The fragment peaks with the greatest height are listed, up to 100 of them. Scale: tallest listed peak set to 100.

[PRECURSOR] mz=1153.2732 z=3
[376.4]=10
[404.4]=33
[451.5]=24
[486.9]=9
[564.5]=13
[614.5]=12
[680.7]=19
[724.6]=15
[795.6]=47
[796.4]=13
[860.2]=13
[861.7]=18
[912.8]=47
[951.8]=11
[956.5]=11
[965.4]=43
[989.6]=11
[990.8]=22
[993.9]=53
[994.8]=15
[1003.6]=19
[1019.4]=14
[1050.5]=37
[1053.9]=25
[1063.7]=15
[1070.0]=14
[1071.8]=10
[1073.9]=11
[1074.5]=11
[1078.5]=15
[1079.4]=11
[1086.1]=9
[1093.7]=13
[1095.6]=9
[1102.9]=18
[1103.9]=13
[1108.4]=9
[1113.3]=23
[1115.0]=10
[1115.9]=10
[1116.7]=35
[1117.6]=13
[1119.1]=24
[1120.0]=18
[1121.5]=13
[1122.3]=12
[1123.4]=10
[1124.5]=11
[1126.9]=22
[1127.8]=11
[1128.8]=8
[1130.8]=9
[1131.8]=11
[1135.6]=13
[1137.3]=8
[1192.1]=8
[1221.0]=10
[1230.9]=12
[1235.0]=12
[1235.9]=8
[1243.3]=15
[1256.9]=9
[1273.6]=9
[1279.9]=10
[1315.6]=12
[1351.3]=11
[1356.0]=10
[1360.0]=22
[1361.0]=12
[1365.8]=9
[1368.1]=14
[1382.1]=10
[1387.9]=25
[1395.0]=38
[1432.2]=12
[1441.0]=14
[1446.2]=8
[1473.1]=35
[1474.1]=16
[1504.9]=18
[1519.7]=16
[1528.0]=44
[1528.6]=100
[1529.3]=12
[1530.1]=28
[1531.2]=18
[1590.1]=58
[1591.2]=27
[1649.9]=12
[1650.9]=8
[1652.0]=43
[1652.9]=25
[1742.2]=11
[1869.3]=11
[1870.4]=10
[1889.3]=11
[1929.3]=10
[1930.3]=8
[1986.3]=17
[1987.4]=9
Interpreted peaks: 451.5: y1 | 564.5: y2 | 724.6: y3 | 861.7: y4 | 990.8: y5 | 1590.1: y10 | 795.6: y10++ | 860.2: y11++ | 1929.3: y13 | 965.4: y13++ | 1986.3: y14 | 993.9: y14++ | 1050.5: y15++ | 1115.0: y16++ | 1315.6: y19++ | 1365.8: y20++ | 1528.0: y23++ | 404.4: b1 | 614.5: b3 | 1102.9: b7 | 1230.9: b8 | 1360.0: b9 | 1473.1: b10 | 1530.1: b11 | 1869.3: b14 | 1368.1: b21++ | 1235.0: y7 or b19++ | 1361.0: b9 M+1 | 1474.1: b10 M+1 | 1531.2: b11 M+1 | 1591.2: y10 M+1 | 1870.4: b14 M+1 | 1930.3: y13 M+1 | 1987.4: y14 M+1
Best hit: (tmtpro)-VPLNTC(cam)LQELGPLEPEEMIEHC(cam)LK(tmtpro)
Assignment confidence: 0.99
Mods: a TMTpro tag on the N-terminus, carbamidomethylation on C6, carbamidomethylation on C22 and a TMTpro tag on K24; Chemical formula: C139[13C]14H251N33[15N]4O46S3; Matched intensity: 41%; Bond coverage: 16 of 23; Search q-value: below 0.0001; Organism: Homo sapiens; Neutral mass: 3456.798 Da

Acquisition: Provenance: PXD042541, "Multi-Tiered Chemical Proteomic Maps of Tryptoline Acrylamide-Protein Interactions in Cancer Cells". The sample comes from Homo sapiens. The study maps protein targets of stereochemically defined, alkyne-tagged tryptoline acrylamide electrophiles (stereoprobes) in human cancer cells. It combines protein-directed and cysteine-directed activity-based protein profiling of compound-treated cells. Each run appears to combine several compound treatments in one multiplexed sample. Human cancer cells treated with alkynylated stereoprobes; labelled proteins enriched and analysed by multiplexed chemoproteomic LC-MS/MS on Orbitrap Fusion/Eclipse. Conditions of this sample: strain: Ramos; material: cells. The protease here was trypsin. Fragmented using CID. Fragments were measured at unit resolution, so match them within 0.5 m/z.